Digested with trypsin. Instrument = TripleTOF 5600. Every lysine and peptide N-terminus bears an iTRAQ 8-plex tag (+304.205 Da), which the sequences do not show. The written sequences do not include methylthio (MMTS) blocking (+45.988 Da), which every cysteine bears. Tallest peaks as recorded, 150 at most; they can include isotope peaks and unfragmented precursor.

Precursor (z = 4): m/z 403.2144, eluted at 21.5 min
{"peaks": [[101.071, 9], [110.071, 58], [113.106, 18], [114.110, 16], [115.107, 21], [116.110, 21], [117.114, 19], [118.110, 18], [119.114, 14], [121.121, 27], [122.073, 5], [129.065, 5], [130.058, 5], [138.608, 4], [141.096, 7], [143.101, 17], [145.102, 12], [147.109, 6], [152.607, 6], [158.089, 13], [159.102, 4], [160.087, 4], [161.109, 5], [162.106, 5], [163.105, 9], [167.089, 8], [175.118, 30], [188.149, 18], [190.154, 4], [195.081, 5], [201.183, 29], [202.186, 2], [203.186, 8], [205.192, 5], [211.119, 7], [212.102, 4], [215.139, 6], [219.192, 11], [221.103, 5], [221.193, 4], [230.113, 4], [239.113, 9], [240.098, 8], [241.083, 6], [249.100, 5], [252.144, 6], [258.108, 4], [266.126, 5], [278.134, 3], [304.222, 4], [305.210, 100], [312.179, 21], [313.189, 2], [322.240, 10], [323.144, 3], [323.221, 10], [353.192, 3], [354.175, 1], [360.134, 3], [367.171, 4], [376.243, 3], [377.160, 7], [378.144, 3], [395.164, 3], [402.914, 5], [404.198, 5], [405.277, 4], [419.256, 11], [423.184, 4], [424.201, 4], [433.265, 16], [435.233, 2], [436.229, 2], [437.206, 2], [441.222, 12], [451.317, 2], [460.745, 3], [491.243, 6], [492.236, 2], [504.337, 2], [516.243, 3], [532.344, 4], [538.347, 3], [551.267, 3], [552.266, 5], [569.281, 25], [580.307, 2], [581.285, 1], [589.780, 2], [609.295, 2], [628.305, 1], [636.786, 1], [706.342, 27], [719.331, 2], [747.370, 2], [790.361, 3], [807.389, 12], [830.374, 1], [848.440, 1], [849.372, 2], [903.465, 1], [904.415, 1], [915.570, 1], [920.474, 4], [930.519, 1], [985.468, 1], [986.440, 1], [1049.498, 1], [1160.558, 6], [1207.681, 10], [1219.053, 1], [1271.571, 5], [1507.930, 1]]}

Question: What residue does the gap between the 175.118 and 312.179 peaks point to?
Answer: Subtraction gives 137.061, which matches the residue mass of histidine (H) (137.059).

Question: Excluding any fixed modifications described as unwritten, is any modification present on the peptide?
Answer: None.

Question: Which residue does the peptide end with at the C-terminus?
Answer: The residue is arginine (R).

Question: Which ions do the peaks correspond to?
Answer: 175.118 y1 +R | 312.179 y2 +H | 441.222 y3 +E | 569.281 y4 +Q | 706.342 y5 +H | 807.389 y6 +T | 920.474 y7 +L | 460.745 y7++ | 424.201 y3-NH3 | 551.267 y4-H2O | 790.361 y6-NH3 | 1160.558 y9-NH3 | 405.277 a1 | 367.171 internal-THQ | 101.071 immonium Q | 110.071 immonium H | 113.106 tag reporter | 114.110 tag reporter | 115.107 tag reporter | 116.110 tag reporter | 117.114 tag reporter | 118.110 tag reporter | 119.114 tag reporter | 121.121 tag reporter

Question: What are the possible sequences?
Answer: QQELTHQEHR (secure)

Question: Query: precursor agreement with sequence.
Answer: Theory gives m/z 403.2142; the error is then +0.6 ppm.